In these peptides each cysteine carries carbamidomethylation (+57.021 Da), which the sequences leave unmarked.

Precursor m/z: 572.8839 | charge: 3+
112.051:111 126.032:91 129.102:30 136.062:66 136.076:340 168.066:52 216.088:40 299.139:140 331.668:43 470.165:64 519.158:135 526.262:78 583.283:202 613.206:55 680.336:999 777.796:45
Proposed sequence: YYGHSM[Oxidation]S[Phospho]DPGTSYR [25%]; or YYGHS[Phospho]M[Oxidation]SDPGTSYR [20%]; or YY[Phospho]GHSM[Oxidation]SDPGTSYR [5%]
Annotation (best match): 680.336 (y6), 136.076 (immonium Y), 583.283 (y5), 299.139 (a2), 519.158 (b8(2+)), 526.262 (y4), 470.165 (b8-H3PO4(2+)), 331.668 (y6-H2O(2+))

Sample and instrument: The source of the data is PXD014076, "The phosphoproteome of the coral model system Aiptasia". Origin (species): Exaiptasia diaphana. Conditions of this sample: material: whole anemones; extract: TiO2 phosphopeptide enrichment after high pH fractionation. The protein sample was treated with trypsin for digestion. Processing: isotope clusters collapsed and converted to charge 1; other peaks left as measured.